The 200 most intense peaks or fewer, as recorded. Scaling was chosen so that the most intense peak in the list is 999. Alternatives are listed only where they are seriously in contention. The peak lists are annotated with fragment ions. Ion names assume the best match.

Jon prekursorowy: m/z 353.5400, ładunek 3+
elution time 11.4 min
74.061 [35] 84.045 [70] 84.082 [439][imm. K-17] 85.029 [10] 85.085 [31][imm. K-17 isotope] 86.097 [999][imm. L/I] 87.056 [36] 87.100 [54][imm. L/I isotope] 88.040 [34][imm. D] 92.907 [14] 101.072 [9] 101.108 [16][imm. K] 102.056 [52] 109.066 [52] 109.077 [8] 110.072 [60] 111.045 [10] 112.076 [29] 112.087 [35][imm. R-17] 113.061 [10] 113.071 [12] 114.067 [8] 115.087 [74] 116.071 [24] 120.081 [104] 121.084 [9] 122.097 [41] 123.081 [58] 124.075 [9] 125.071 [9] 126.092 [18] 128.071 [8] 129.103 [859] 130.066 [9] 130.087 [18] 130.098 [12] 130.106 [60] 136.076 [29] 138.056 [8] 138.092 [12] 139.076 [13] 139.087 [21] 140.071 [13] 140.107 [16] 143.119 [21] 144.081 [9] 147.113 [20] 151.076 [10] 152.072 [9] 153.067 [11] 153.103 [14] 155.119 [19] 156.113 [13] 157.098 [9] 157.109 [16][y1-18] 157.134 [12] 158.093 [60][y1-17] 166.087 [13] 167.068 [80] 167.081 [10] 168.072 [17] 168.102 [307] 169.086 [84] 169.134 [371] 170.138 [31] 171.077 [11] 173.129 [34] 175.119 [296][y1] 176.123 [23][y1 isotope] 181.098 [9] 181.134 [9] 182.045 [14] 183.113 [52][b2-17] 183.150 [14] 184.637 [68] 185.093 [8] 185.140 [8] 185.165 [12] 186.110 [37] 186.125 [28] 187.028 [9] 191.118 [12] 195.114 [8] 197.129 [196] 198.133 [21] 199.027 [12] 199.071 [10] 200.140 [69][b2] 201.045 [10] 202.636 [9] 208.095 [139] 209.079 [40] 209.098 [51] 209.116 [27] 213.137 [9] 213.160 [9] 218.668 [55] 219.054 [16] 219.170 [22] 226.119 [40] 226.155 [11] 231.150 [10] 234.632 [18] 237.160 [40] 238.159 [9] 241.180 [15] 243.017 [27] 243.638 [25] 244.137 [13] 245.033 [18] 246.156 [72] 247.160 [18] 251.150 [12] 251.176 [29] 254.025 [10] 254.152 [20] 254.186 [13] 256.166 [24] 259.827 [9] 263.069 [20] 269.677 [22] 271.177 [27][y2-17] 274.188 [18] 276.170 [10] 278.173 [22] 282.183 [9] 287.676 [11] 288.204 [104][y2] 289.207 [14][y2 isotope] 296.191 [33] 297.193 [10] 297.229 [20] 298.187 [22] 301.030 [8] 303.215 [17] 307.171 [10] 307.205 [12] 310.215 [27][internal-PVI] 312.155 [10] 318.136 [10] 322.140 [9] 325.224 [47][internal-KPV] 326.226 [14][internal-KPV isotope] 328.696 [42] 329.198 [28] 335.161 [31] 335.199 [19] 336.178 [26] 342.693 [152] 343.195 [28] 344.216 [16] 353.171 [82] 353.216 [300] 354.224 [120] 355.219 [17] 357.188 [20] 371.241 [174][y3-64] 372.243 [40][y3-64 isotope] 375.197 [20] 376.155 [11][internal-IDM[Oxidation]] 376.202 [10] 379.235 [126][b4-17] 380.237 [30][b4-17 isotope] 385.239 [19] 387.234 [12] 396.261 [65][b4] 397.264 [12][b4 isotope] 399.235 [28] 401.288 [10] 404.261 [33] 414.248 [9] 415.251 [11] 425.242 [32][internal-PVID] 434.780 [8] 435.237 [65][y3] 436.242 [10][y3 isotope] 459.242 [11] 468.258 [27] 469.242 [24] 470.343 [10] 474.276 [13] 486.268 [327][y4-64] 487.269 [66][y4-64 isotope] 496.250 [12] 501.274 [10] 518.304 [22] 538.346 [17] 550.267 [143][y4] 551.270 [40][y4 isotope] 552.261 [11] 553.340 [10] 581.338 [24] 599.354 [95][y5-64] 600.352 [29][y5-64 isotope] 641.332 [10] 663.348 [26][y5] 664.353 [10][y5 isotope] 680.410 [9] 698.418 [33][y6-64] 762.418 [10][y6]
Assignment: AKPVIDM[Oxidation]IR - 98%
Modified residues: oxidation on M7; Formula: C46H83N13O13S; Calculated monoisotopic mass: 1057.5954 Da; Precursor mass error: +2.6 ppm; Explained intensity: 39%; Bonds covered: 7 of 8; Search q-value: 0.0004; Protein's organism: Nitrospira moscoviensis; Measured neutral mass: 1057.598 Da; Residues whose order the peaks leave open: A1-K2

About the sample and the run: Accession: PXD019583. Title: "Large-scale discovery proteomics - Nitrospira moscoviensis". Taxonomy: Nitrospira moscoviensis. Recorded for this sample: strain: M-1; genome: NZ_CP011801.1; material: cells; medium: NOB mineral salts medium with nitrite; setting: membrane bioreactor, steady state; extract: membrane protein fraction (DDM solubilised). Proteolysis was carried out with trypsin. What were the spectra measured on? Q Exactive.